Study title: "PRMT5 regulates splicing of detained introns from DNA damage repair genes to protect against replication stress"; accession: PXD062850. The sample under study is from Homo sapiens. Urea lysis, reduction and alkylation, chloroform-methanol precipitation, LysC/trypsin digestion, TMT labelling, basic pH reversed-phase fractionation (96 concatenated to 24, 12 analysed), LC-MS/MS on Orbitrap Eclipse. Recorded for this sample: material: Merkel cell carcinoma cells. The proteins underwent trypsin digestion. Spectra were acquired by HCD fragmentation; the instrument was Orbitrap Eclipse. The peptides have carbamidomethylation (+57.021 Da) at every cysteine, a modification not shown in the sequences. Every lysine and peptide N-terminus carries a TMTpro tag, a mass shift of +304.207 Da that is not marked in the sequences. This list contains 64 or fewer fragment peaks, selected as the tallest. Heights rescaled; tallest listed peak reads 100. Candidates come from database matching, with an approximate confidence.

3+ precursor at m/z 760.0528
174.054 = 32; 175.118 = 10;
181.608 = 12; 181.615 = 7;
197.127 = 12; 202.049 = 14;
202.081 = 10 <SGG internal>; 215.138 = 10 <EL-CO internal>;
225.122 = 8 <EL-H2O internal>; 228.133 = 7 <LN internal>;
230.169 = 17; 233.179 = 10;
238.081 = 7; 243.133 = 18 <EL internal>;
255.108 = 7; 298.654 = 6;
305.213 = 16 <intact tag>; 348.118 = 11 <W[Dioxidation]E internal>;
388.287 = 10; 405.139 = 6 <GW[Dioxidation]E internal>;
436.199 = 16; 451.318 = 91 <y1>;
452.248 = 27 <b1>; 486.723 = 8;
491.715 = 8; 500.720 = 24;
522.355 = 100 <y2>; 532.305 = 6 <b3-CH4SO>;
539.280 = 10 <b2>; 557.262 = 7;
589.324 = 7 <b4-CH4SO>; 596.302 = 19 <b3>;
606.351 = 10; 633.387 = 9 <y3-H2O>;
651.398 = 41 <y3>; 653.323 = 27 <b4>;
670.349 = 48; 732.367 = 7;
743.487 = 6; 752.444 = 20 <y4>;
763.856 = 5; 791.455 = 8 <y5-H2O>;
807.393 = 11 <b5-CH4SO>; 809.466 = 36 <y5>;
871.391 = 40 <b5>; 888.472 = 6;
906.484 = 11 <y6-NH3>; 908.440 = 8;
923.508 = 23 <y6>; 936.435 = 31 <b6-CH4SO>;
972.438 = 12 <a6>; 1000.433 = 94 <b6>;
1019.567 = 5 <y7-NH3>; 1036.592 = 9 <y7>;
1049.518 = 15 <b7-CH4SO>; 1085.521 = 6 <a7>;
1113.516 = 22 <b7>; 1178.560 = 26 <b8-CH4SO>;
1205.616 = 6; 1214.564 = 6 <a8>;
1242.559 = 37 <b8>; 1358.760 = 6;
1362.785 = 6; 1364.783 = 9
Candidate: M[Oxidation]SGGW[Dioxidation]ELELNGTEAK
Confidence: 0.90
Modifications: oxidation on M1 and dioxidation on W5; Intensity explained: 72%; Cleavages seen: 14 of 14; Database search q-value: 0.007